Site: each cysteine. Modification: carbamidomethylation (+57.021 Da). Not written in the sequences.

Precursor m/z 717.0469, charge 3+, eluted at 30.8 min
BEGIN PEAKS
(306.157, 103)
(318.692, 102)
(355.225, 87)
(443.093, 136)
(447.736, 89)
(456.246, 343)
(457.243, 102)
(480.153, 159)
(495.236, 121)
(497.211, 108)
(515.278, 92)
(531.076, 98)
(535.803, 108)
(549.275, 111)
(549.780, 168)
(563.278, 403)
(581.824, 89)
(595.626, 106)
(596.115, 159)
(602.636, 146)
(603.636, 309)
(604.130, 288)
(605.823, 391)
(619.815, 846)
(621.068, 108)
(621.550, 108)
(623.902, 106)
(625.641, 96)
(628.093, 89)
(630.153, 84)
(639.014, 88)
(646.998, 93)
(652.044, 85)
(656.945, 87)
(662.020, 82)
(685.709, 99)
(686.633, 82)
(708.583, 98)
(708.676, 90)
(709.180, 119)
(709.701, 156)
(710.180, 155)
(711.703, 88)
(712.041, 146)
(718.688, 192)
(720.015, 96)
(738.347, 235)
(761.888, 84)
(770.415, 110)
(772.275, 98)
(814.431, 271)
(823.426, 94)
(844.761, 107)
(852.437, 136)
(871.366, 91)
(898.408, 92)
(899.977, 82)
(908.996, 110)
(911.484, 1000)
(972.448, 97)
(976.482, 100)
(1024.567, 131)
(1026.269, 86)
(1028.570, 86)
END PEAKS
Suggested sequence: D[Dehydrated]HVYLQLHHLPPEQLATR [outside chance]
Peaks accounted for:
y8-NH3 2+	447.736
y8 2+	456.246
b4	497.211
b9 2+	563.278
b10 2+	619.815
y16 3+	639.014
b6	738.347
y13 2+	770.415
y7	814.431
y15-NH3 2+	899.977
y8	911.484
y9	1024.567

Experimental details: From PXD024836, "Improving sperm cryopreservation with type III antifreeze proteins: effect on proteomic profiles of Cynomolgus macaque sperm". Recorded for this sample: organism: Macaca fascicularis; material: sperm. The proteins were cleaved with trypsin. Mass spectrometer used: timsTOF Pro.